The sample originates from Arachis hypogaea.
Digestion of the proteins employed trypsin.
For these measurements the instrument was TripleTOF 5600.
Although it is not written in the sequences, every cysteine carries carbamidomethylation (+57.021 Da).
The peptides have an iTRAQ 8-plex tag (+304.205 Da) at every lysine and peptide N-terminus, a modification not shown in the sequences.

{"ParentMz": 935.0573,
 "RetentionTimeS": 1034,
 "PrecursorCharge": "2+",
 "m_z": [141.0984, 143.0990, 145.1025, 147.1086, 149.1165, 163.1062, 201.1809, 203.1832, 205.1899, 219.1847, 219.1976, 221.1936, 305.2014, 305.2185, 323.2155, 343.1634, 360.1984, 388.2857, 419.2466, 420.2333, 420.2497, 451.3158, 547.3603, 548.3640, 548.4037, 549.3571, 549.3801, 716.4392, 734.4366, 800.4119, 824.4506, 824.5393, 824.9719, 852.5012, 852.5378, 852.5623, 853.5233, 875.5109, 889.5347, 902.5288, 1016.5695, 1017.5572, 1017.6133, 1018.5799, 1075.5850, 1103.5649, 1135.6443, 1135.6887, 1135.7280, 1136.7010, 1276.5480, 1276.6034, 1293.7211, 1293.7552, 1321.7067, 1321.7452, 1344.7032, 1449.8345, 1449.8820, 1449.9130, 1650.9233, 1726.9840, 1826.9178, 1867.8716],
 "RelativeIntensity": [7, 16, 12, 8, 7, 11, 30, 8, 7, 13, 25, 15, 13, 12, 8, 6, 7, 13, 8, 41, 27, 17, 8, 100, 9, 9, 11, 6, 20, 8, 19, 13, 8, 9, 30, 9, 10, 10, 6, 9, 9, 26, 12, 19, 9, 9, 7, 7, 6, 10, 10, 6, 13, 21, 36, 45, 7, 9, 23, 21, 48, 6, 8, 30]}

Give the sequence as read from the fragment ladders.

Neutral precursor mass: 1868.100 Da, from m/z 935.0573 at charge 2+.

y series, reading in from the C-terminus, initial value water plus a proton (19.018):
y1 451.3158: +432.2980 = K(+304.21)
y2 548.3640: +97.0482 = P
y3 734.4366: +186.0726 = W
y? 1449.8820: +715.4454 = a gap (residues unknown)
From the final y ion to the whole peptide (MH+): 419.23 = D with the terminal +304.21

b ladder, starting at 1.007 for a proton, read from the N-terminus:
b1 420.2333: +419.2260 = D with the terminal +304.21
b2 852.5378: +432.3045 = K(+304.21)
b4 1135.6887: +283.1509 = possibly P + W (order not shown)
Mass difference, last b ion to MH+ minus H2O: 715.41 = a gap (residues unknown)

That gives DK[gap 283.1509]WPK; these steps do not settle the rest.

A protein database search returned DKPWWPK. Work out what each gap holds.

283.1509 = PW (calculated 283.132)
The whole peptide comes to 1868.108 Da, against 1868.100 measured.

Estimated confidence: almost certain, 98%
Fragment annotation: y1 451.3158, y2 548.3640, y3 734.4366, y6 1449.8820, b1 420.2333, b2 852.5378, b4 1135.6887, b5 1321.7452, y3-H2O 716.4392, a2 824.5393, a5 1293.7552